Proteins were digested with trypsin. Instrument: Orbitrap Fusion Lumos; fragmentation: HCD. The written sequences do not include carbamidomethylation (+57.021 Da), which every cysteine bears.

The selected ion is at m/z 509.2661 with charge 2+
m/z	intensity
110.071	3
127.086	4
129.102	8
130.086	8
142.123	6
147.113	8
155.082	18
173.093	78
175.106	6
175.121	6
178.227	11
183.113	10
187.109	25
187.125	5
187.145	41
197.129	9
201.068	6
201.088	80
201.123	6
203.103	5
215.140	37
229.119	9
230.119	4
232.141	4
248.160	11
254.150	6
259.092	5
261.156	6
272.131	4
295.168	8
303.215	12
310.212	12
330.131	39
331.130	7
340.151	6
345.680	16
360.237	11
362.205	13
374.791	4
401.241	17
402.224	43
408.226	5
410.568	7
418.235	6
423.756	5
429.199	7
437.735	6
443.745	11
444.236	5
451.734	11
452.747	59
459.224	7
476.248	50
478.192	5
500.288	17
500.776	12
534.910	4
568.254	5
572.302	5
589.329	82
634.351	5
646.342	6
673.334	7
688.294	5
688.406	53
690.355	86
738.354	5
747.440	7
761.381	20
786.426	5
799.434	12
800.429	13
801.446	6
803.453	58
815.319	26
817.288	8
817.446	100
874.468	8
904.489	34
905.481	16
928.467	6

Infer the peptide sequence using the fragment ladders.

The precursor appears at m/z 509.2661 with charge 2+; its neutral mass is 1016.518 Da.

With water plus a proton (19.018) as the starting point, the y ladder from the C-terminus reads:
y1 147.113: +128.095 = K
y2 248.160: +101.047 = T
y3 362.205: +114.045 = N
y4 476.248: +114.043 = N
y5 589.329: +113.081 = L/I
y6 688.406: +99.077 = V
y7 817.446: +129.040 = E
Gap from the last y ion to MH+: 200.08 = possibly A + E

The b series goes from the N-terminus, and its starting value is a proton (1.007):
b2 201.088: +200.081 = possibly A + E
b3 330.131: +129.043 = E
b4 429.199: +99.068 = V

Reading, N- to C-terminus: [200.081]EVLNNTK (unresolved stretches are given as masses). Mass does not tell L from I, so L stands for either.

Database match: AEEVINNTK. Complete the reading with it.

Gap 200.081 -> AE (200.080)
Whole peptide: calculated 1016.514 Da, measured 1016.518.

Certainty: very high, 99%
Fragment annotation:
m/z 147.113: y1
m/z 248.160: y2
m/z 362.205: y3
m/z 476.248: y4
m/z 589.329: y5
m/z 295.168: y5++
m/z 688.406: y6
m/z 817.446: y7
m/z 201.088: b2
m/z 330.131: b3
m/z 429.199: b4
m/z 129.102: y1-H2O
m/z 130.086: y1-NH3
m/z 459.224: y4-NH3
m/z 572.302: y5-NH3
m/z 799.434: y7-H2O
m/z 800.429: y7-NH3
m/z 928.467: y8-H2O
m/z 173.093: a2
m/z 201.123: EV-CO internal
m/z 229.119: EV internal
m/z 259.092: EE internal
Looks chimeric with: TTSCCFGGK, charge 2, m/z 509.21; its peaks: b2 203.103, y3 261.156, y4 408.226, y5 568.254, y7 815.319